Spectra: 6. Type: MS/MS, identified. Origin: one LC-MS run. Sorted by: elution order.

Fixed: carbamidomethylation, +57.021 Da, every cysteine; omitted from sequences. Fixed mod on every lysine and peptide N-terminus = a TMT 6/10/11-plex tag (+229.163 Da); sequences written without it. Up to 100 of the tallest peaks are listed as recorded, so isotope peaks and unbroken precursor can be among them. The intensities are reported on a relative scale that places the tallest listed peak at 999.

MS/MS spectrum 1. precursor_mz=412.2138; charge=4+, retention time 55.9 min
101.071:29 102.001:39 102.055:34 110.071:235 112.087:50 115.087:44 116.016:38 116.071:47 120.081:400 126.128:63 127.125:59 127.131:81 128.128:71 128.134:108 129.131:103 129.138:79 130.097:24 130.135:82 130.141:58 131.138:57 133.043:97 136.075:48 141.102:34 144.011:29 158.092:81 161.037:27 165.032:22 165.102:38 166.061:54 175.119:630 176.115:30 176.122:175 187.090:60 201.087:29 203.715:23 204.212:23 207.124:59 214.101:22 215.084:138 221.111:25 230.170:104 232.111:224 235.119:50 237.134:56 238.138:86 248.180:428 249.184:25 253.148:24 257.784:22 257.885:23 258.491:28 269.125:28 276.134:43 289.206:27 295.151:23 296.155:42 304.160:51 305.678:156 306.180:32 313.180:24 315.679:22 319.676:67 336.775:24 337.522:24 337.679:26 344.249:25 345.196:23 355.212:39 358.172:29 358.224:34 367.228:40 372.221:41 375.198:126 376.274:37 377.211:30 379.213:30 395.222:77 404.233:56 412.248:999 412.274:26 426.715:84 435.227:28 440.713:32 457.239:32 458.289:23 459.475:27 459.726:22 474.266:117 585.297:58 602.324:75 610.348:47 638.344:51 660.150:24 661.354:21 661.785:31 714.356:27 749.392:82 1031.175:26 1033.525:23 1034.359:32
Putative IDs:
- CVSSPHFQVAER (confidence 0.99)
Calculated monoisotopic mass: 1644.8245 Da
Mass error: +1.0 ppm
Fragment ions:
101.071 → imm. Q
102.055 → imm. E
110.071 → imm. H
112.087 → imm. R-17
120.081 → imm. F
126.128 → tag reporter
127.125 → tag reporter
127.131 → tag reporter
128.128 → tag reporter
128.134 → tag reporter
129.131 → tag reporter
129.138 → tag reporter
130.135 → tag reporter
130.141 → tag reporter
131.138 → tag reporter
133.043 → imm. C(cam)
158.092 → y1-17
175.119 → y1
176.122 → y1 isotope
230.170 → intact tag
296.155 → y7^3+
304.160 → y2
358.172 → y3-17
375.198 → y3
457.239 → y4-17
474.266 → y4
585.297 → y5-17
602.324 → y5
749.392 → y6

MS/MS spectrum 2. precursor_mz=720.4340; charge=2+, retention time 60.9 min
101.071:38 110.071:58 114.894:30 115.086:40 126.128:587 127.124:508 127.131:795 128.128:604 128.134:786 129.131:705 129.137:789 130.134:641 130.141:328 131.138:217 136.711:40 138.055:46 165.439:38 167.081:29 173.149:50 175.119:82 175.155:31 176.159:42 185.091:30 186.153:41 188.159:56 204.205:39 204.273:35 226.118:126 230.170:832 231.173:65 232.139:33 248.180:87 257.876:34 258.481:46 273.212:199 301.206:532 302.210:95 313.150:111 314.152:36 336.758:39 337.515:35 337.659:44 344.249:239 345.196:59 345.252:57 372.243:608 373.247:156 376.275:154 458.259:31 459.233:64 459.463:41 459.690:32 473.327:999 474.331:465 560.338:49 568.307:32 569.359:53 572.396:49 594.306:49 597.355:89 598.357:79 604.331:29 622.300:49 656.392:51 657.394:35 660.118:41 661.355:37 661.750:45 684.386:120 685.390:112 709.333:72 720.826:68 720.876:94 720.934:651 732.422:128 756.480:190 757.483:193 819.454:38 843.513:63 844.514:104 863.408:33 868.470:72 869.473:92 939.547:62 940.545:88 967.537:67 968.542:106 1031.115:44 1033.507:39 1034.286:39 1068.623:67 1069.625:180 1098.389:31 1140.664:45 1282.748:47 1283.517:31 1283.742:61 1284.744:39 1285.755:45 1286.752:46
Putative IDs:
- AAPQSPSVPK (confidence 0.99)
Calculated monoisotopic mass: 1438.8550 Da
Mass error: -1.0 ppm
Taxon: Mus musculus
Fragment ions:
101.071 → imm. Q
126.128 → tag reporter
127.124 → tag reporter
127.131 → tag reporter
128.128 → tag reporter
128.134 → tag reporter
129.131 → tag reporter
129.137 → tag reporter
130.134 → tag reporter
130.141 → tag reporter
131.138 → tag reporter
167.081 → internal-SP-18
185.091 → internal-SP
226.118 → internal-PQ
230.170 → intact tag
231.173 → intact tag isotope
273.212 → a1
301.206 → b1
302.210 → b1 isotope
313.150 → internal-PQS
314.152 → internal-PQS isotope
344.249 → a2
345.252 → a2 isotope
372.243 → b2
373.247 → b2 isotope
376.275 → y1
473.327 → y2
474.331 → y2 isotope
569.359 → a4
572.396 → y3
597.355 → b4
656.392 → a5
657.394 → a5 isotope
684.386 → b5
756.480 → y5
843.513 → y6
868.470 → b7
939.547 → a8
967.537 → b8
1068.623 → y8

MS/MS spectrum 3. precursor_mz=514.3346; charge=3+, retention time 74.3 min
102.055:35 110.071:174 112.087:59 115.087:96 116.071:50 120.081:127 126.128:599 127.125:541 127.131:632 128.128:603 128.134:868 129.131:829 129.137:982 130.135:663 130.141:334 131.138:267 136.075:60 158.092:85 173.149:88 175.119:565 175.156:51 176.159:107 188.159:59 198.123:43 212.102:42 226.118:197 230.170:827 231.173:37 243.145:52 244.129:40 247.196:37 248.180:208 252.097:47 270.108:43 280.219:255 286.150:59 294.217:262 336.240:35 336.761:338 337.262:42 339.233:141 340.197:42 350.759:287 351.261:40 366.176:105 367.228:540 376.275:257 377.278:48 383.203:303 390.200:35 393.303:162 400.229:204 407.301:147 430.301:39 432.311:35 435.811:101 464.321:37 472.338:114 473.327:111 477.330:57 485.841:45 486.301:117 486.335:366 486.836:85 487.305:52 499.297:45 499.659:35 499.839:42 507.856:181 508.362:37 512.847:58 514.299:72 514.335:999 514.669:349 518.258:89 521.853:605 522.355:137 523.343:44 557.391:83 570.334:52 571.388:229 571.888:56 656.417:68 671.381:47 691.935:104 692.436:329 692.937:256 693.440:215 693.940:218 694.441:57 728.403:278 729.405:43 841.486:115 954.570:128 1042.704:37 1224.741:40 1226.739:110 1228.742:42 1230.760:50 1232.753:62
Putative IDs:
- KLIGTAVPQR (confidence 0.99)
Calculated monoisotopic mass: 1539.9866 Da
Mass error: -3.0 ppm
Taxon: Mus musculus
Fragment ions:
112.087 → imm. R-17
126.128 → tag reporter
127.125 → tag reporter
127.131 → tag reporter
128.128 → tag reporter
128.134 → tag reporter
129.131 → tag reporter
129.137 → tag reporter
130.135 → tag reporter
130.141 → tag reporter
131.138 → tag reporter
158.092 → y1-17
175.119 → y1
230.170 → intact tag
231.173 → intact tag isotope
286.150 → y2-17
294.217 → b1^2+
350.759 → b2^2+
351.261 → b2^2+ isotope
383.203 → y3-17
400.229 → y3
407.301 → b3^2+
435.811 → b4^2+
477.330 → b5-18^2+
486.335 → b5^2+
486.836 → b5^2+ isotope
499.297 → y4
514.335 → prec^3+
514.669 → prec^3+ isotope
521.853 → b6^2+
522.355 → b6^2+ isotope
570.334 → y5
571.388 → b7^2+
571.888 → b7^2+ isotope
671.381 → y6
728.403 → y7
729.405 → y7 isotope
841.486 → y8
954.570 → y9
1042.704 → b6

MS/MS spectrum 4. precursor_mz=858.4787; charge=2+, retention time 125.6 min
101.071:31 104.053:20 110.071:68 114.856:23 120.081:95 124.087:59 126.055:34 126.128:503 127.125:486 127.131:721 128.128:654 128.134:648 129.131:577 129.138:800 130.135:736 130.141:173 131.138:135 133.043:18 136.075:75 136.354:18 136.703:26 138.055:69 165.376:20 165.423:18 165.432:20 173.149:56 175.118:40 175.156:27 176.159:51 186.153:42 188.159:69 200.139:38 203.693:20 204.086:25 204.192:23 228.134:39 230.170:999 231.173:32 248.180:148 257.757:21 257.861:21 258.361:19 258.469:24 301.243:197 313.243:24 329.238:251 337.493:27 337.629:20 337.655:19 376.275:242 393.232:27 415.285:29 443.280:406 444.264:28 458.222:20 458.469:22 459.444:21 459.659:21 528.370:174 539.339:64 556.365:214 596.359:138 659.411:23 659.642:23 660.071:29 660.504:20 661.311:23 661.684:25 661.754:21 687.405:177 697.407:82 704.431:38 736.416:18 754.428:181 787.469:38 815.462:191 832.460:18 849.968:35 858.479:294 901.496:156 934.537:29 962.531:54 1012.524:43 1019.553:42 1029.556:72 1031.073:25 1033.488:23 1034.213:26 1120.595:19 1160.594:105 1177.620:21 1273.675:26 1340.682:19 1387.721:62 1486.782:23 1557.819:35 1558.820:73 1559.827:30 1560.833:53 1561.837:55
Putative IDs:
- VNIMQFGTGYK (confidence 0.99)
Calculated monoisotopic mass: 1714.9482 Da
Mass error: -3.1 ppm
Taxon: Mus musculus
Fragment ions:
101.071 → imm. Q
104.053 → imm. M
120.081 → imm. F
126.128 → tag reporter
127.125 → tag reporter
127.131 → tag reporter
128.128 → tag reporter
128.134 → tag reporter
129.131 → tag reporter
129.138 → tag reporter
130.135 → tag reporter
130.141 → tag reporter
131.138 → tag reporter
136.075 → imm. Y
200.139 → internal-NI-28
228.134 → internal-NI
230.170 → intact tag
231.173 → intact tag isotope
301.243 → a1
329.238 → b1
376.275 → y1
415.285 → a2
443.280 → b2
528.370 → a3
539.339 → y2
556.365 → b3
596.359 → y3
659.411 → a4
687.405 → b4
697.407 → y4
736.416 → y5-18
754.428 → y5
787.469 → a5
815.462 → b5
849.968 → prec-17^2+
858.479 → prec^2+
901.496 → y6
934.537 → a6
962.531 → b6
1012.524 → y7-17
1019.553 → b7
1029.556 → y7
1120.595 → b8
1160.594 → y8
1177.620 → b9
1273.675 → y9
1340.682 → b10
1387.721 → y10

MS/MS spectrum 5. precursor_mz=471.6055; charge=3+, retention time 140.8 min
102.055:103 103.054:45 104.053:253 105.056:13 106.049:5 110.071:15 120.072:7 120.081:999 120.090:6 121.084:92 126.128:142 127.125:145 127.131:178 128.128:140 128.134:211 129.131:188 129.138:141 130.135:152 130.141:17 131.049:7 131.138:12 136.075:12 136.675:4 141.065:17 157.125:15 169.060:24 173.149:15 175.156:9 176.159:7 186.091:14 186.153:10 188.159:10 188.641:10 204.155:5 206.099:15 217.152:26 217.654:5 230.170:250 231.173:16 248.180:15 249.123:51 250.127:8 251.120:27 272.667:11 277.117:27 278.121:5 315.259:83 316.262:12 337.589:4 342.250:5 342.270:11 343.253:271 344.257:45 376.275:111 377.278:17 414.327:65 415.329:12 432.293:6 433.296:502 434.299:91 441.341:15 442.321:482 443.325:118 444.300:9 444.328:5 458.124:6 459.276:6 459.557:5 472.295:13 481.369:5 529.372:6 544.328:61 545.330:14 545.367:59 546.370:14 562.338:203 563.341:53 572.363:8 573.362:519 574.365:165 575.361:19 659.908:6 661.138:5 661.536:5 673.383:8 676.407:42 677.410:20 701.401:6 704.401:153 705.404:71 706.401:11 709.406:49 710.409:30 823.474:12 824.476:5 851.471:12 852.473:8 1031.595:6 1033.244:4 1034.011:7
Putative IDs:
- LVMMFEGK (confidence 0.99)
Calculated monoisotopic mass: 1411.7973 Da
Mass error: -1.9 ppm
Taxon: Mus musculus
Fragment ions:
102.055 → imm. E
104.053 → imm. M
105.056 → imm. M isotope
120.081 → imm. F
121.084 → imm. F isotope
126.128 → tag reporter
127.125 → tag reporter
127.131 → tag reporter
128.128 → tag reporter
128.134 → tag reporter
129.131 → tag reporter
129.138 → tag reporter
130.135 → tag reporter
130.141 → tag reporter
131.138 → tag reporter
188.641 → y1^2+
217.152 → y2^2+
217.654 → y2^2+ isotope
230.170 → intact tag
231.173 → intact tag isotope
249.123 → internal-FE-28
250.127 → internal-FE-28 isotope
272.667 → y3-18^2+
277.117 → internal-FE
278.121 → internal-FE isotope
315.259 → a1
316.262 → a1 isotope
343.253 → b1
344.257 → b1 isotope
376.275 → y1
377.278 → y1 isotope
414.327 → a2
415.329 → a2 isotope
433.296 → y2
434.299 → y2 isotope
442.321 → b2
443.325 → b2 isotope
444.328 → b2 2nd isotope
544.328 → y3-18
545.330 → y3-18 isotope
545.367 → a3
546.370 → a3 isotope
562.338 → y3
563.341 → y3 isotope
573.362 → b3
574.365 → b3 isotope
676.407 → a4
677.410 → a4 isotope
704.401 → b4
705.404 → b4 isotope
709.406 → y4
710.409 → y4 isotope
823.474 → a5
824.476 → a5 isotope
851.471 → b5
852.473 → b5 isotope

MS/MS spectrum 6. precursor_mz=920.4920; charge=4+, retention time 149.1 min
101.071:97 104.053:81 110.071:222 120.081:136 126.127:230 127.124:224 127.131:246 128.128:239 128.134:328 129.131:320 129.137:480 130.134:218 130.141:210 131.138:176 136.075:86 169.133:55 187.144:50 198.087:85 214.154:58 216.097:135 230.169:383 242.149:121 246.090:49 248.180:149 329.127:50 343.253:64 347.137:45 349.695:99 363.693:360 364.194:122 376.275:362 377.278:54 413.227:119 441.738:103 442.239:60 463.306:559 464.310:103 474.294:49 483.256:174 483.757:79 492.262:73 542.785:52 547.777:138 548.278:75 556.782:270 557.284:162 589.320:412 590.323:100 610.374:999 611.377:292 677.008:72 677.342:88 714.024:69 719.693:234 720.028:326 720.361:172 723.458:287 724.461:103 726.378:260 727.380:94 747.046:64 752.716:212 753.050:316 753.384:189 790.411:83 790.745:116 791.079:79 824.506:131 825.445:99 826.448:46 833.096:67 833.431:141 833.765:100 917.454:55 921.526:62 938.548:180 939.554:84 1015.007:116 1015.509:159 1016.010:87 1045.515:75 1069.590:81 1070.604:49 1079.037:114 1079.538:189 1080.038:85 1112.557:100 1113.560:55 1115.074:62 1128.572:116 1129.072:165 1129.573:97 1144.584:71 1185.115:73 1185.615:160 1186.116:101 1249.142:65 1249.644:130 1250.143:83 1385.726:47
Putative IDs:
- LMDHVGTEPSMKEDQVIQLMNTIFSK (confidence 0.99)
Calculated monoisotopic mass: 3677.9439 Da
Mass error: -1.4 ppm
Taxon: Mus musculus
Fragment ions:
101.071 → imm. Q
104.053 → imm. M
110.071 → imm. H
120.081 → imm. F
126.127 → tag reporter
127.124 → tag reporter
127.131 → tag reporter
128.128 → tag reporter
128.134 → tag reporter
129.131 → tag reporter
129.137 → tag reporter
130.134 → tag reporter
130.141 → tag reporter
131.138 → tag reporter
198.087 → internal-NT-18
214.154 → internal-IQ-28
216.097 → internal-NT
230.169 → intact tag
242.149 → internal-IQ
246.090 → internal-MN
329.127 → internal-MNT-18
343.253 → b1
347.137 → internal-MNT
363.693 → b4^2+
364.194 → b4^2+ isotope
376.275 → y1
377.278 → y1 isotope
413.227 → b5^2+
441.738 → b6^2+
442.239 → b6^2+ isotope
463.306 → y2
464.310 → y2 isotope
474.294 → b2
483.256 → b7-18^2+
483.757 → b7-18^2+ isotope
492.262 → b7^2+
547.777 → b8-18^2+
548.278 → b8-18^2+ isotope
556.782 → b8^2+
557.284 → b8^2+ isotope
589.320 → b3
590.323 → b3 isotope
610.374 → y3
611.377 → y3 isotope
677.008 → b14^3+
677.342 → b14^3+ isotope
719.693 → b15^3+
720.028 → b15^3+ isotope
720.361 → b15^3+ 2nd isotope
723.458 → y4
724.461 → y4 isotope
726.378 → b4
727.380 → b4 isotope
752.716 → b16^3+
753.050 → b16^3+ isotope
753.384 → b16^3+ 2nd isotope
790.411 → b17^3+
790.745 → b17^3+ isotope
791.079 → b17^3+ 2nd isotope
824.506 → y5
825.445 → b5
826.448 → b5 isotope
833.096 → b18^3+
833.431 → b18^3+ isotope
833.765 → b18^3+ 2nd isotope
917.454 → internal-PSMKED
938.548 → y6
939.554 → y6 isotope
1015.007 → b14^2+
1015.509 → b14^2+ isotope
1016.010 → b14^2+ 2nd isotope
1069.590 → y7
1079.037 → b15^2+
1079.538 → b15^2+ isotope
1080.038 → b15^2+ 2nd isotope
1112.557 → b8
1113.560 → b8 isotope
1128.572 → b16^2+
1129.072 → b16^2+ isotope
1129.573 → b16^2+ 2nd isotope
1185.115 → b17^2+
1185.615 → b17^2+ isotope
1186.116 → b17^2+ 2nd isotope
1249.142 → b18^2+
1249.644 → b18^2+ isotope
1250.143 → b18^2+ 2nd isotope

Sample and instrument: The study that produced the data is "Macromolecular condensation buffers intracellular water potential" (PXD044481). The sample derives from Mus musculus. Peptides were generated by digestion with trypsin. Measured on Q Exactive (HCD).